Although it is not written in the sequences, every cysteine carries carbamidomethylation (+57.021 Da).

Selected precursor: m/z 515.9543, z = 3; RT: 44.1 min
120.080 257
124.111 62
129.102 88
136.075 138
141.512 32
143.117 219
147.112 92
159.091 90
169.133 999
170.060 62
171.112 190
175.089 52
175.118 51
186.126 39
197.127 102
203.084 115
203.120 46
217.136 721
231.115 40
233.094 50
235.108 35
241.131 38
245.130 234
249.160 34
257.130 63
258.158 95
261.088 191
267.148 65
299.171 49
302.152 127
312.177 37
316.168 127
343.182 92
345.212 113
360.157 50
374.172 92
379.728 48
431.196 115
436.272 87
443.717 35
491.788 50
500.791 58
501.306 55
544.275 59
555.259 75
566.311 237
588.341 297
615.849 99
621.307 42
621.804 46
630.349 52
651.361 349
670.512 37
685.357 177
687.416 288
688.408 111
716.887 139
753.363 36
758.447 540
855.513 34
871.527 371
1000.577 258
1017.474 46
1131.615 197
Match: LMAVMELAVSRPTK
Confidence: 99%
Molecular formula: C67H120N18O19S2 | Calculated monoisotopic mass: 1544.8419 Da | Cleavages seen: 12 of 13 | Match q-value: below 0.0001 | Source protein: 26S proteasome non-ATPase regulatory subunit 13 (rpn-9, Q22253) | Location: 283-296 | Precursor neutral mass: 1544.841 Da | Order taken from the database: P12-T13
Explained peaks: 129.102 is y1-H2O, 143.117 is internal AV-CO, 147.112 is y1, 171.112 is internal AV, 175.089 is internal MA-CO, 203.084 is internal MA, 203.120 is internal VM-CO, 217.136 is a2, 231.115 is internal VM, 233.094 is internal ME-CO, 245.130 is b2, 261.088 is internal ME, 302.152 is internal MAV, 316.168 is b3, 345.212 is y3, 360.157 is internal VME, 374.172 is internal MEL, 379.728 is y7++, 431.196 is internal AVME, 436.272 is y8++, 491.788 is y9-H2O++, 500.791 is y9++, 501.306 is y4, 566.311 is y10++, 588.341 is y5, 615.849 is y11++, 651.361 is y12++, 687.416 is y6, 716.887 is y13++, 758.447 is y7, 871.527 is y8, 1000.577 is y9, 1131.615 is y10

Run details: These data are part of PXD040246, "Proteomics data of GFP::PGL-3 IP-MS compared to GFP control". Species of origin: Caenorhabditis elegans. Sample conditions: material: embryos; treatment: heat stress (26 °C); extract: GFP-Trap immunoprecipitation. The peptides come from proteins digested with trypsin. Run on Orbitrap Exploris 480, fragmented with HCD.